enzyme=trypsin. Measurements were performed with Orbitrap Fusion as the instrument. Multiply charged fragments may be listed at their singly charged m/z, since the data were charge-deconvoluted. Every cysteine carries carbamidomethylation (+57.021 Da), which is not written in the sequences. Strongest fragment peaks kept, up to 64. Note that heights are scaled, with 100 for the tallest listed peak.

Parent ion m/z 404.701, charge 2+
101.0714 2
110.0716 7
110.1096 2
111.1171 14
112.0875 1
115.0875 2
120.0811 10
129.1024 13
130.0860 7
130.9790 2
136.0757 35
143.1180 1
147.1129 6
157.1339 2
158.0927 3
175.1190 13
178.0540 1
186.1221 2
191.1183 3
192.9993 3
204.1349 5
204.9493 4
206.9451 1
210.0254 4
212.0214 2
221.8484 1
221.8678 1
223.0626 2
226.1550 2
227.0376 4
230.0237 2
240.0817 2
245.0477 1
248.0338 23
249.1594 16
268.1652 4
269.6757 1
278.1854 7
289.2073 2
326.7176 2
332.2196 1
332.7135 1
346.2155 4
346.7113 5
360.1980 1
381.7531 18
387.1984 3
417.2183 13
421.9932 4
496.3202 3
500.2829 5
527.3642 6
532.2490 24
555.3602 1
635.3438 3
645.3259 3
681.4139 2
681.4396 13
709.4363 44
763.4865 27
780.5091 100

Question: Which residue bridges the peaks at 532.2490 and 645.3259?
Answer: Measured gap 113.0769 versus residue mass 113.0841: a match to leucine or isoleucine (L/I).

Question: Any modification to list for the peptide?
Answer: The answer is no.

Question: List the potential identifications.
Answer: YIDGQGR - 95%

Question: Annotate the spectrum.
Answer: 175.12 is y1; 360.20 is y3; 417.22 is y4; 532.25 is y5; 645.33 is y6; 158.09 is y1-NH3; 249.16 is a2; 101.07 is immonium Q; 112.09 is immonium R-NH3; 136.08 is immonium Y

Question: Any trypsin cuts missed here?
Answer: None.

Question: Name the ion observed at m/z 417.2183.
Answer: m/z 417.2183 = y4; the last 4 residues (GQGR), charge 1+.

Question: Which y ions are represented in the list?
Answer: y1, y3, y4, y5 and y6.